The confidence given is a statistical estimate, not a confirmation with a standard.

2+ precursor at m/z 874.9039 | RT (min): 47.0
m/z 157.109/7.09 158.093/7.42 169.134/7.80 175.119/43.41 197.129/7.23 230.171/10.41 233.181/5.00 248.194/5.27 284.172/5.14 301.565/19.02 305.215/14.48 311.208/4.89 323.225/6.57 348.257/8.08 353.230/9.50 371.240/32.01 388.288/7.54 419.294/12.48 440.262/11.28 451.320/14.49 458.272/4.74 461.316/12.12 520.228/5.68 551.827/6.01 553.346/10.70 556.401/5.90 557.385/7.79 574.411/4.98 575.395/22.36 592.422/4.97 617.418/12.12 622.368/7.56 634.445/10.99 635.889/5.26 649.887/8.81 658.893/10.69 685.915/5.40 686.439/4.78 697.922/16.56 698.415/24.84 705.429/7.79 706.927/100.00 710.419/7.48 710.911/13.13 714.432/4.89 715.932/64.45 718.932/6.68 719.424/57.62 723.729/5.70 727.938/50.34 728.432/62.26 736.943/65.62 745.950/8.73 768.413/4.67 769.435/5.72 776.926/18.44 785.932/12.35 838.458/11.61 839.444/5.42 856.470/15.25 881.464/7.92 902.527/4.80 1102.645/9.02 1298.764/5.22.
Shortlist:
* [+304.2071]-RRS[+79.9663]FS[+79.9663]IS[+79.9663]PVR, 90%
Monoisotopic mass: 1747.7898 Da
Precursor mass error: +2.0 ppm
Share of listed intensity explained: 17%
Bond coverage: 4 of 9
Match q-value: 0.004
Residues whose order the peaks leave open: S3-S7, P8-V9
Peaks accounted for:
157.109 → y1-H2O
158.093 → y1-NH3
175.119 → y1
305.215 → cleaved tag
353.230 → y3-H2O
371.240 → y3
440.262 → y4-H3PO4
461.316 → b1
520.228 → y4-H2O
553.346 → y5-H3PO4
617.418 → b2
686.439 → b3-H3PO4

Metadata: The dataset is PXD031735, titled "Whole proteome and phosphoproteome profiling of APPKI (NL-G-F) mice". The sample material stems from Mus musculus. Brain proteome and phosphoproteome of APP knock-in (NL-G-F) mice were profiled with TMT labelling and compared with wild type controls to understand molecular changes in amyloid pathology. Recorded for this sample: material: brain. The digest was prepared with trypsin. Measured on Q Exactive HF (HCD).